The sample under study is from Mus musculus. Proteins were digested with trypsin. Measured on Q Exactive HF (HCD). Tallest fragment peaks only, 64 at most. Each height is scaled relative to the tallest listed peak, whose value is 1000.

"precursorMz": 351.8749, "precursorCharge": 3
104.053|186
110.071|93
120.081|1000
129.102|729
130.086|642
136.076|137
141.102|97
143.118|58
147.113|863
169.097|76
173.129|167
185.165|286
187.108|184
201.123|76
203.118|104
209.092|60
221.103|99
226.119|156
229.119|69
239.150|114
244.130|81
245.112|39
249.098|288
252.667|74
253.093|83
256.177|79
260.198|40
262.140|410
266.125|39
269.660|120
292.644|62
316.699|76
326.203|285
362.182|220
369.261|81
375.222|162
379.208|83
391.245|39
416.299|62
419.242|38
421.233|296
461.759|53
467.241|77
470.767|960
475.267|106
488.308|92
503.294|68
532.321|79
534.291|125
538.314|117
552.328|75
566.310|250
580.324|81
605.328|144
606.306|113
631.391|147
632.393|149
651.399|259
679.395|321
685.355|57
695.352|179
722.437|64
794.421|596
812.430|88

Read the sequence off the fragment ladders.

The precursor has m/z 351.8749 and charge 3+, which gives a neutral mass of 1052.603 Da.

The y-ion series, read from the C-terminus, with a start of 19.018 (water plus a proton):
y1 147.113: +128.095 = K
y2 262.140: +115.027 = D
y3 375.222: +113.082 = L/I
y5 685.355: +310.133 = perhaps F + Y (order unknown)
Going from the last y ion to the whole peptide (MH+): 368.26 = an unassigned stretch

b ions, from the N-terminus, starting at a proton (1.007):
b 369.261: +368.254 = an unassigned stretch
b 532.321: +163.060 = Y
b 679.395: +147.074 = F
MH+ - H2O - last b ion: 356.20 = an unassigned stretch

So far the sequence reads {368.254}YFLDK, with masses in place of the unread parts. Mass does not tell L from I, so L stands for either.

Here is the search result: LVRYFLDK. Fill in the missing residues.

Gap 368.254 -> LVR (368.254)
The whole peptide comes to 1052.602 Da, against 1052.603 measured.

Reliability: 99%
Identified fragments: 120.08 F immonium, 129.10 y1-H2O, 130.09 y1-NH3, 136.08 Y immonium, 147.11 y1, 185.17 a2, 201.12 int. LD-CO, 229.12 int. LD, 244.13 y2-H2O, 245.11 y2-NH3, 256.18 int. VR, 262.14 y2, 369.26 b3, 375.22 y3, 419.24 int. VRY, 421.23 y6(2+), 461.76 y7-H2O(2+), 467.24 int. RYF, 470.77 y7(2+), 532.32 b4, 566.31 int. VRYF, 580.32 int. RYFL, 651.40 a5, 679.40 b5, 685.36 y5